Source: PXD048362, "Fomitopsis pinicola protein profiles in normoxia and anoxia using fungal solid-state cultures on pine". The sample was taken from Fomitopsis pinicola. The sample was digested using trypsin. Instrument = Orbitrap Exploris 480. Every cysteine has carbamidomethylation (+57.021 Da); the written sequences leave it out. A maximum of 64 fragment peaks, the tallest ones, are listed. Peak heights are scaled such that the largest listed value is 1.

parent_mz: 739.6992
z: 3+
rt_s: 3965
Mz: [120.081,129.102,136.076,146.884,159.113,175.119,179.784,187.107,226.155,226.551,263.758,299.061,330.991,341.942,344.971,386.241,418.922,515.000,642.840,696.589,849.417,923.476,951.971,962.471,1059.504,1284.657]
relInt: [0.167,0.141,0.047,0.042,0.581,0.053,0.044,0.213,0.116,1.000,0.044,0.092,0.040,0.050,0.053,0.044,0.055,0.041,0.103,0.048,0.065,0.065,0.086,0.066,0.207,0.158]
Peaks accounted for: {"y8": 962.471, "y9": 1059.504, "y11": 1284.657, "y11(2+)": 642.840, "y15(2+)": 849.417, "b2": 187.107, "y1-H2O": 129.102, "a2": 159.113, "int(PK)": 226.155, "imm(F)": 120.081}
What it could be:
1) SVEGFLNADPKPSWNGEELK: 90%
Theoretical neutral mass: 2216.0750 Da | Bond coverage: 5 of 19 | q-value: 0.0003 | Protein match: HTH La-type RNA-binding domain-containing protein (FOMPIDRAFT_1025484, S8DSP1) | Protein positions: 210-229 | Neutral mass: 2216.076 Da | Order taken from the database: S1-V2, E3-F5, L6-D9, P10-K11, S13-K20